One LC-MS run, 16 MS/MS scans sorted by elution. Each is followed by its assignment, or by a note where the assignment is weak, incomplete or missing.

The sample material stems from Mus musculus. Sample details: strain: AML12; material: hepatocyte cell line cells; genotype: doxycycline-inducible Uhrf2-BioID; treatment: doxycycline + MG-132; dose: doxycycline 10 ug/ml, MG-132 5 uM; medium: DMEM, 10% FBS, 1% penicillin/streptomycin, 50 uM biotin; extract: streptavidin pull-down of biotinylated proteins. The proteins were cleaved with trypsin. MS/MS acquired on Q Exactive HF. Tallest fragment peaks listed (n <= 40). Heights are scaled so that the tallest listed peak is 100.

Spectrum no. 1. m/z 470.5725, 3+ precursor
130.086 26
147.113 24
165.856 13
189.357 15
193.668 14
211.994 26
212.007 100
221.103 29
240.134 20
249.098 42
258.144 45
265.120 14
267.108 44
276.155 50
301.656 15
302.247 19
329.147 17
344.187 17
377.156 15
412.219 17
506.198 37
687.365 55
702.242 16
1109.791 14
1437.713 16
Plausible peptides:
1. EHQEAKPAKDEK | good
Error: +0.7 ppm
Peak identities:
y1 +K	147.113
y2 +E	276.155
y6	687.365
y6++	344.187
b2 +EH	267.108
y1-NH3	130.086
y2-H2O	258.144
b2-H2O	249.098
b3-H2O	377.156
b4-H2O	506.198
QEA internal	329.147
PAKD internal	412.219

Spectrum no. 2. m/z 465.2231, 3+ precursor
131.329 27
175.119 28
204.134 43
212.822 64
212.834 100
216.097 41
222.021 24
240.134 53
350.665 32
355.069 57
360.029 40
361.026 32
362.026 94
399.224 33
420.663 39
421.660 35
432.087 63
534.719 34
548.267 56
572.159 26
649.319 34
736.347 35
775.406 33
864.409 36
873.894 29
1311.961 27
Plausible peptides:
1. GGTADKGASTSQEKG | good
Error: -0.5 ppm
Peak identities:
y2 +KG	204.134
y5 +SQE	548.267
y6 +T	649.319
y7 +S	736.347
y9 +GA	864.409
b3 +GGT	216.097

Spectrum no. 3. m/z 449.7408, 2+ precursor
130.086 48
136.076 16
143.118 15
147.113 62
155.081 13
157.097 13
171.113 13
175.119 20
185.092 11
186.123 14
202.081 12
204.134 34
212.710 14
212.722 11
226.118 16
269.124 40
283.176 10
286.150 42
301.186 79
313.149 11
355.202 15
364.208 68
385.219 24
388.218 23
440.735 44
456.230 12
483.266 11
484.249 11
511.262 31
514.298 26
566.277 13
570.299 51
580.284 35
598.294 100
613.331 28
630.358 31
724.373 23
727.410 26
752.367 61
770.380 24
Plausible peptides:
1. ERPQSPGK | firm
Error: +0.2 ppm
Peak identities:
y1 +K	147.113
y2 +G	204.134
y3 +P	301.186
y4 +S	388.218
y6 +PQ	613.331
y7++ +R	385.219
b2 +ER	286.150
b4 +PQ	511.262
b5 +S	598.294
b7 +PG	752.367
y1-NH3	130.086
y2-H2O	186.123
y3-H2O	283.176
b2-NH3	269.124
b5-H2O	580.284
a4	483.266
a5	570.299
a7	724.373
p-H2O++	440.735
PG internal	155.081
SP-CO internal	157.097
SP internal	185.092
PQ internal	226.118
PQS internal	313.149

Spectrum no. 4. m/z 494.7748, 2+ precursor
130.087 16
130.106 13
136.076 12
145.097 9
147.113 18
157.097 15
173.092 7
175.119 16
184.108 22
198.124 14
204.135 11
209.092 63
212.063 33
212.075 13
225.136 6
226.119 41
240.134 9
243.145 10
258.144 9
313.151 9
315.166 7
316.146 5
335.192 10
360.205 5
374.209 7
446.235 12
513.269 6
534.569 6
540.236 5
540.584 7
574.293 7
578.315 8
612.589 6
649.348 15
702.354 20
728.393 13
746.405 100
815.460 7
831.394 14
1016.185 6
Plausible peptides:
1. NKPAGSVTSK | firm
Error: +0.1 ppm
Peak identities:
y1 +K	147.113
y3 +TS	335.192
y6 +GSV	578.315
y7 +A	649.348
y8 +P	746.405
b2 +NK	243.145
y1-NH3	130.087
y8-H2O	728.393
b2-H2O	225.136
b2-NH3	226.119
PAGS internal	313.151
AGSV internal	315.166
PAGSVT internal	513.269

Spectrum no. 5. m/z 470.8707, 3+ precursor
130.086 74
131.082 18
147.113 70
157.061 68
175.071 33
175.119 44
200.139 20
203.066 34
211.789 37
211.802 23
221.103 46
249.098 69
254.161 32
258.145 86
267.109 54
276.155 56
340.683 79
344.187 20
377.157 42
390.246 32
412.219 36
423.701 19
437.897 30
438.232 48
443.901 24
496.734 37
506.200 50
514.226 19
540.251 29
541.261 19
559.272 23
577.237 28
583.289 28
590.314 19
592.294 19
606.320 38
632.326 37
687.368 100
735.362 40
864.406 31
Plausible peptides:
1. SDESGAEETDKSR | firm
Error: -0.3 ppm
Peak identities:
y1 +R	175.119
y3 +KS	390.246
y5 +TD	606.320
y6 +E	735.362
y7 +E	864.406
y9++ +GA	496.734
y10++ +S	540.251
b2 +SD	203.066
y7-H2O++	423.701
a2	175.071

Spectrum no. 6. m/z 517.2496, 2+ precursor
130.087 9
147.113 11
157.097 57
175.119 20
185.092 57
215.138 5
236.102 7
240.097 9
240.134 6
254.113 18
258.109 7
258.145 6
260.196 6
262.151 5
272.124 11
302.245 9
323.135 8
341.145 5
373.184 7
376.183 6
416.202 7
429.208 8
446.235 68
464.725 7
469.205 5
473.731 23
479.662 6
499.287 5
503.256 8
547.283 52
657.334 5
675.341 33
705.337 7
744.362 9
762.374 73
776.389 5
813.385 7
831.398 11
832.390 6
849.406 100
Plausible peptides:
1. SPSSQTPSSR | firm
Error: +1.0 ppm
Peak identities:
y1 +R	175.119
y2 +S	262.151
y4 +PS	446.235
y5 +T	547.283
y6 +Q	675.341
y7 +S	762.374
y8 +S	849.406
y9++ +P	473.731
b2 +SP	185.092
b3 +S	272.124
y4-NH3	429.208
y6-H2O	657.334
y7-H2O	744.362
y8-H2O	831.398
y8-H2O++	416.202
y9-H2O++	464.725
b3-H2O	254.113
b4-H2O	341.145
b5-H2O	469.205
a2	157.097

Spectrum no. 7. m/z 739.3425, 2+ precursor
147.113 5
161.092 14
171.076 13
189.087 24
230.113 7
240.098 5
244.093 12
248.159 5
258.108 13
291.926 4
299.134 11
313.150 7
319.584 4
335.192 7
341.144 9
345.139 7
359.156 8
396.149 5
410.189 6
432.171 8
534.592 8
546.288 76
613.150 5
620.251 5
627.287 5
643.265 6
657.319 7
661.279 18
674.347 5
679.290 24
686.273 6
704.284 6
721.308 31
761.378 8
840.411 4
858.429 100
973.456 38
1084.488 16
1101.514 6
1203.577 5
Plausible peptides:
1. TSSTQDPSQPNSTK | firm
Error: +0.8 ppm
Peak identities:
y1 +K	147.113
y2 +T	248.159
y3 +S	335.192
y5 +PN	546.288
y6 +Q	674.347
y7 +S	761.378
y8 +P	858.429
y9 +D	973.456
y10 +Q	1101.514
b2 +TS	189.087
b6	620.251
y6-NH3	657.319
y8-H2O	840.411
y10-NH3	1084.488
b2-H2O	171.076
b3-H2O	258.108
b4-H2O	359.156
a2	161.092
TQ internal	230.113
QD internal	244.093
PNS internal	299.134
PSQ internal	313.150
QDP internal	341.144
TQD internal	345.139
STQD internal	432.171

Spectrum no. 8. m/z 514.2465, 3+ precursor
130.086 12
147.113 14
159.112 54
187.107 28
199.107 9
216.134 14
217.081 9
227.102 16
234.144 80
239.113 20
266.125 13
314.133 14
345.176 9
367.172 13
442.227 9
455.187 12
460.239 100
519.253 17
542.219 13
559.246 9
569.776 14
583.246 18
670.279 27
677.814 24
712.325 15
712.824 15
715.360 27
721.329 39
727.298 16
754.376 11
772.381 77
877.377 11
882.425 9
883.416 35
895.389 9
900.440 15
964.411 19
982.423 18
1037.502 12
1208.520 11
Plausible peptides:
1. VSSETHQGPGTPESK | firm
Error: +0.7 ppm
Peak identities:
y1 +K	147.113
y2 +S	234.144
y4 +PE	460.239
y7 +PGT	715.360
y8 +G	772.381
y9 +Q	900.440
y10 +H	1037.502
y10++	519.253
y11++ +T	569.776
y13++ +SE	677.814
y14++ +S	721.329
b2 +VS	187.107
y1-NH3	130.086
y2-H2O	216.134
y3-H2O	345.176
y4-H2O	442.227
y8-H2O	754.376
y9-H2O	882.425
y9-NH3	883.416
y14-H2O++	712.325
a2	159.112
TP internal	199.107
SE internal	217.081
PE internal	227.102
TH internal	239.113
HQ internal	266.125
PES internal	314.133
THQ internal	367.172
SETH internal	455.187
y14-H2O++ isotope	712.824

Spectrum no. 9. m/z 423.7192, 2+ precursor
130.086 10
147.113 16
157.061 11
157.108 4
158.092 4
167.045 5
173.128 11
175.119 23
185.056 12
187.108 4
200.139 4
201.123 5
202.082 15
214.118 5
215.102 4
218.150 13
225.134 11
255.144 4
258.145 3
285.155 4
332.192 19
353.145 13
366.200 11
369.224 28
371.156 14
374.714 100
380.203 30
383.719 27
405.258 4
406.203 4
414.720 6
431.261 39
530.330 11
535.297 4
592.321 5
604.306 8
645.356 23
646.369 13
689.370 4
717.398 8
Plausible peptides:
1. SNDVVNAK | firm
Error: -0.5 ppm
Peak identities:
y1 +K	147.113
y2 +A	218.150
y3 +N	332.192
y4 +V	431.261
y5 +V	530.330
y6 +D	645.356
y7++ +N	380.203
b2 +SN	202.082
y1-NH3	130.086
y2-H2O	200.139
y2-NH3	201.123
b2-NH3	185.056
VNA internal	285.155

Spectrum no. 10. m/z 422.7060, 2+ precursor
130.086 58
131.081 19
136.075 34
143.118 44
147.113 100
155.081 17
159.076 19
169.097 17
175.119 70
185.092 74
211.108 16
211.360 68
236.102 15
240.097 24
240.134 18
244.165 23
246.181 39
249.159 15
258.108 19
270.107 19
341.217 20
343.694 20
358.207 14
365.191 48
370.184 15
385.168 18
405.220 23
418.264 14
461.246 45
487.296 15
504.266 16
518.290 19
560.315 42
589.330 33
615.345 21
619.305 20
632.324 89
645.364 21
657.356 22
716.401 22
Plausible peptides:
1. DPGAEEVK | firm
Error: +0.0 ppm
Peak identities:
y1 +K	147.113
y2 +V	246.181
y4 +EE	504.266
y6 +GA	632.324
y7++ +P	365.191
b3 +DPG	270.107
y1-NH3	130.086
a2	185.092
GAE-H2O internal	240.097
GAE internal	258.108

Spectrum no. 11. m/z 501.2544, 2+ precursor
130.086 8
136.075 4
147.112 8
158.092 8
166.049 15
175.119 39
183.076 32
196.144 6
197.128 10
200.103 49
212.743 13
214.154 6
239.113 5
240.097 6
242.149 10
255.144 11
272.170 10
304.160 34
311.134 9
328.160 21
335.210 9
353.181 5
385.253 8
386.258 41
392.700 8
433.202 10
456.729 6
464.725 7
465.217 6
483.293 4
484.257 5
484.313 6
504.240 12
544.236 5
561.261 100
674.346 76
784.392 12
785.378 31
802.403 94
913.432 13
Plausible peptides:
1. AQQLGAEER | firm
Error: +0.5 ppm
Peak identities:
y1 +R	175.119
y2 +E	304.160
y3 +E	433.202
y4 +A	504.240
y5 +G	561.261
y6 +L	674.346
y7 +Q	802.403
b2 +AQ	200.103
b3 +Q	328.160
y1-NH3	158.092
y5-NH3	544.236
y7-H2O	784.392
y7-NH3	785.378
y7-H2O++	392.700
y8-NH3	913.432
y8-H2O++	456.729
b2-NH3	183.076
b3-NH3	311.134
QL-CO internal	214.154
QL internal	242.149

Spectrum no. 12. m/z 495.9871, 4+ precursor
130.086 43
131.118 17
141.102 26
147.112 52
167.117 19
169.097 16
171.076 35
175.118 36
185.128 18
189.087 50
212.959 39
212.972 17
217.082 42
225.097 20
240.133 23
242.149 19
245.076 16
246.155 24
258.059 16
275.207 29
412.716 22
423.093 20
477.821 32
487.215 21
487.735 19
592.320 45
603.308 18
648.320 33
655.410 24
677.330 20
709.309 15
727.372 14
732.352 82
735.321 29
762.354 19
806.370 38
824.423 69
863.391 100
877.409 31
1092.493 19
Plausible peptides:
1. LQSEDSTKSEEVDEEKK | good
Error: +1.1 ppm
Peak identities:
y1 +K	147.112
y2 +K	275.207
y5 +DEE	648.320
y9	1092.493
y13++	762.354
b2 +LQ	242.149
y1-NH3	130.086

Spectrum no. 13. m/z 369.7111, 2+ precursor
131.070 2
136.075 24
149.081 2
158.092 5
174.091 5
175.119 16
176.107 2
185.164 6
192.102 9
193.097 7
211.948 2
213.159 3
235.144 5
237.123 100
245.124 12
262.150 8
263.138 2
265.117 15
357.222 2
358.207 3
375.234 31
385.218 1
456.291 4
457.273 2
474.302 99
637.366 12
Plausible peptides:
1. YTGKAAK | speculative
Peak identities:
y5	474.302
b2 +YT	265.117
y5-NH3	457.273
a2	237.123
TGKA internal	358.207
immonium Y	136.075

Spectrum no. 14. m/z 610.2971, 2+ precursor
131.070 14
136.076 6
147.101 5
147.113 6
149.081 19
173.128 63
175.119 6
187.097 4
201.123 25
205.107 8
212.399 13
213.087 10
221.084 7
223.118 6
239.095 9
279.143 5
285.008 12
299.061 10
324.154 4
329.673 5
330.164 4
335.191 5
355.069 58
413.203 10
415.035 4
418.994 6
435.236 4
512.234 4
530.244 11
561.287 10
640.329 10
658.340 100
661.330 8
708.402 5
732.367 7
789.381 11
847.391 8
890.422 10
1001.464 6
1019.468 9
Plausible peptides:
1. SLETMPPETSK | firm
Error: -0.5 ppm
Peak identities:
y1 +K	147.113
y3 +TS	335.191
y5 +PE	561.287
y6 +P	658.340
y6++	329.673
y7 +M	789.381
y8 +T	890.422
y9 +E	1019.468
b2 +SL	201.123
b3 +E	330.164
y6-H2O	640.329
y9-H2O	1001.464
b4-H2O	413.203
a2	173.128
PPE internal	324.154
PPETS internal	512.234

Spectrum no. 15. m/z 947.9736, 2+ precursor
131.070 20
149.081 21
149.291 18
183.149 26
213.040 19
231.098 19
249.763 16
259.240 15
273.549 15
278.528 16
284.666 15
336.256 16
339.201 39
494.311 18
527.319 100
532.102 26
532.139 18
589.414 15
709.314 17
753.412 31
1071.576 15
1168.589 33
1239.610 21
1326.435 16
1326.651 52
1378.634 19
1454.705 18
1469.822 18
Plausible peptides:
1. TEPLQSASAQEPEPPSVK | good
Error: +0.3 ppm
Peak identities:
y5	527.319
y7 +PE	753.412
y11	1168.589
y12 +A	1239.610
y13 +S	1326.651
y14 +Q	1454.705
b2 +TE	231.098
PLQ internal	339.201

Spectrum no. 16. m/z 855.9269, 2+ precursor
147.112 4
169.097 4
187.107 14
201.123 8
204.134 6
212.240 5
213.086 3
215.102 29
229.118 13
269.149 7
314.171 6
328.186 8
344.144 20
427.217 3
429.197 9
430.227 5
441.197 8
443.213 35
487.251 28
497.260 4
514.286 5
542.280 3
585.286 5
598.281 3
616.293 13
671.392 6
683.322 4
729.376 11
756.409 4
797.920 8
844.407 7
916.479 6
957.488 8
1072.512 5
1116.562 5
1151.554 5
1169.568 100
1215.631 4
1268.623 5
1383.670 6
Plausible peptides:
1. VDIDVPDLDIEGPEGK | firm
Error: +1.9 ppm
Peak identities:
y1 +K	147.112
y2 +G	204.134
y4 +PE	430.227
y5 +G	487.251
y6 +E	616.293
y7 +I	729.376
y8 +D	844.407
y9 +L	957.488
y10 +D	1072.512
y11 +P	1169.568
y11++	585.286
y12 +V	1268.623
y13 +D	1383.670
b2 +VD	215.102
b3 +I	328.186
b4 +D	443.213
b5 +V	542.280
y6-H2O	598.281
y11-H2O	1151.554
a2	187.107
a5	514.286
DI-CO internal	201.123
PD internal	213.086
DI internal	229.118
DID internal	344.144
PDLD internal	441.197
PDLDIE internal	683.322